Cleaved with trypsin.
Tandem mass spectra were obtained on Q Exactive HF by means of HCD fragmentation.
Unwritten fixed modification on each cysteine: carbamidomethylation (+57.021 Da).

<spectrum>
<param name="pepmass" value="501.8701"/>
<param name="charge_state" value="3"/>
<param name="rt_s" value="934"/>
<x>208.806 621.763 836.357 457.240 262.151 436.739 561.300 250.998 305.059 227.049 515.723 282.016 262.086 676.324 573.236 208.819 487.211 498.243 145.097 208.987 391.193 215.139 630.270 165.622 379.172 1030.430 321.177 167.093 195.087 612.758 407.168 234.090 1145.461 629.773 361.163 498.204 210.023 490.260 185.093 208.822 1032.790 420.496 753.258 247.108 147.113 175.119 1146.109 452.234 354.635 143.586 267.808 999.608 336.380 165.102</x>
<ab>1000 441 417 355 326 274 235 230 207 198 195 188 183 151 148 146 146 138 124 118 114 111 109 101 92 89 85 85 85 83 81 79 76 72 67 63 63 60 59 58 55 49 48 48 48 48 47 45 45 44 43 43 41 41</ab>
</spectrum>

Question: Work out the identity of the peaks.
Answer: y1+ +R (175.119), y2+ +S (262.151), y3+ +E (391.193), y4+ +V (490.260), y5+ +A (561.300), y6+ +D (676.324), y7+ +C (836.357), y8++ +H (487.211), y9+ +G (1030.430), y9++ (515.723), y10+ +D (1145.461), y10++ (573.236), y11++ +P (621.763), b2+ +TC (262.086), y11-H2O++ (612.758), a2+ (234.090), internal PDGH (407.168)

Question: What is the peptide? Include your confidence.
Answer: TCPDGHCDAVESR
Estimated probability: 0.99

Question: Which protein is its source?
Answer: Proto-oncogene tyrosine-protein kinase receptor Ret (Ret, P35546), residues 566 to 578.

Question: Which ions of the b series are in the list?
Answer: b2.

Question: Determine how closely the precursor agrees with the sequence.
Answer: The m/z calculates to 501.8699, so the error is +0.4 ppm.